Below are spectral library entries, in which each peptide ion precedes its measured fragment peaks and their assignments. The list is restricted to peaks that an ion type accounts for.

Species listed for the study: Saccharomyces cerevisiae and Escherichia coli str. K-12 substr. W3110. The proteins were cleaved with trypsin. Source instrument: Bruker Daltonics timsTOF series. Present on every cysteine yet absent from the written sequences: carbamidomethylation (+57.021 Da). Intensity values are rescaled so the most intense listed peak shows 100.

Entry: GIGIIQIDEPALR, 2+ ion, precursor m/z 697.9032
[228.137,7] (b3); [284.195,2] (internal IGI); [313.224,23] (a4); [341.219,23] (b4); [355.237,2] (internal IIQ)
[357.174,2] (internal QID); [426.306,12] (a5); [439.263,2] (y4-NH3); [454.305,11] (b5); [456.293,26] (y4)
[462.253,4] (y8-H2O++); [462.749,4] (y8-NH3++); [519.277,8] (y9-NH3++); [527.794,6] (y9++); [554.364,3] (a6)
[564.347,2] (b6-H2O); [567.320,5] (y5-H2O); [582.354,7] (b6); [585.337,31] (y5); [612.841,3] (y11++)
[667.454,2] (a7); [688.892,6] (prec-H2O++); [695.443,4] (b7); [700.361,55] (y6); [813.443,75] (y7)
[923.477,17] (y8-H2O); [939.533,2] (b9); [941.503,100] (y8); [1019.546,4] (b10-NH3); [1036.577,9] (b10)
[1054.587,95] (y9); [1167.689,3] (y10); [1224.696,12] (y11); [1394.802,11] (prec)
Confidence in the match: confident